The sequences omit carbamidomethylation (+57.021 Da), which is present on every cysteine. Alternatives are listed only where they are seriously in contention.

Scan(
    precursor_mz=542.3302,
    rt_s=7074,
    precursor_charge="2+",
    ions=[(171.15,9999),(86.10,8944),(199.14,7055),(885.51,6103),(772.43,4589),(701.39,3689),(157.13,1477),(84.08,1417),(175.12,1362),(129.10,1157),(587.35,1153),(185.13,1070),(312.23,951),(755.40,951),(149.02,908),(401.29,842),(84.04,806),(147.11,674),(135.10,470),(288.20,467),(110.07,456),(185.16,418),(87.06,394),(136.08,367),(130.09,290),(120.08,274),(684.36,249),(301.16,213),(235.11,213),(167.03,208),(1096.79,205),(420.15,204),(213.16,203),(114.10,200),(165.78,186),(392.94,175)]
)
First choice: VVLANGEIIR
P(correct): 0.99
Other possibilities: nothing close
Mods: none
Molecular formula: C48H86N14O14
Monoisotopic mass: 1082.6448 Da
Precursor mass error: +1.0 ppm
Intensity explained: 87%
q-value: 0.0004
Neutral mass: 1082.646 Da
Residues the ladder does not order: G6-E7
Peak assignments: 84.04 is imm. E-H2O, 86.10 is imm. L/I, 87.06 is imm. N, 157.13 is LA-CO internal, 171.15 is a2+, 175.12 is y1+, 185.13 is LA internal, 185.16 is VL-CO internal, 199.14 is b2+, 213.16 is VL internal, 288.20 is y2+, 312.23 is b3+, 401.29 is y3+, 587.35 is y5+, 684.36 is y6-NH3+, 701.39 is y6+, 755.40 is y7-NH3+, 772.43 is y7+, 885.51 is y8+

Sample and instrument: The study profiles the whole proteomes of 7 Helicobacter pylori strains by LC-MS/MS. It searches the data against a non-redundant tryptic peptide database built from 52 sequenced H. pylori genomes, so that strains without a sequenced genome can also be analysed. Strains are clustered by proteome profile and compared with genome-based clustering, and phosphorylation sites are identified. Enzyme used for proteolysis: trypsin.